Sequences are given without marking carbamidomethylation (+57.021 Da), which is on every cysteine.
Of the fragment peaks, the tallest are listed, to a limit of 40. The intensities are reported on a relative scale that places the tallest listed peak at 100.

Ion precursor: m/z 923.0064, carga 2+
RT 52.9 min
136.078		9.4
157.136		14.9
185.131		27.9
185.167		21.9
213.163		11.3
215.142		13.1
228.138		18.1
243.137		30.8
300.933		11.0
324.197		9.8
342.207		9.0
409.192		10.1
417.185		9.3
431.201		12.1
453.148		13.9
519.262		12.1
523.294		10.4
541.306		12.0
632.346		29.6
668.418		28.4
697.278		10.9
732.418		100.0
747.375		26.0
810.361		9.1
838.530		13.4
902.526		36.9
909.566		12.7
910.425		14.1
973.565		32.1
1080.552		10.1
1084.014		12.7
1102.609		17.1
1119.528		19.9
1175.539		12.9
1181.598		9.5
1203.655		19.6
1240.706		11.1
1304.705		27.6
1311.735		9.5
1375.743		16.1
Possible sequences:
* ELVQATTEAGIPLIM[Oxidation]SR (99%)
Error: +14.6 ppm; Explained intensity: 63%; Bonds covered: 10 of 16; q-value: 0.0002; From protein: HPr kinase/phosphorylase (hprK, A0AAW8RBD6); Location: 98-114; Neutral mass: 1843.998 Da; Residues the ladder does not order: E1-L2, G10-I11, P12-I14, M15-R17
Assigned peaks: y6 732.42; y8 902.53; y9 973.57; b2 243.14; y6-64 668.42; y12 1304.71; int(LV-28) 185.17; y11 1203.66; int(VQ) 228.14; y10 1102.61; y13 1375.74; y8-64 838.53; a2 215.14; y9-64 909.57; b5 541.31; int(LV) 213.16; y12-64 1240.71; b5-18 523.29; y3 409.19; b3-18 324.20; b3 342.21
Likely interfering peptide: IAMDVASSEFYDKETGLYDLASEGR [z=3] - b2 185.13; b4 431.20; y5 519.26; y6 632.35; y7 747.38; y10 1080.55; y11 1181.60

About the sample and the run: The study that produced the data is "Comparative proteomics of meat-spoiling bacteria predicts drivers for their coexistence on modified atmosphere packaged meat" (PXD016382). Experimental condition: material: bacterial cells; medium: meat simulation medium; time: exponential growth phase. For digestion, trypsin was used. Acquisition: HCD on Q Exactive HF-X.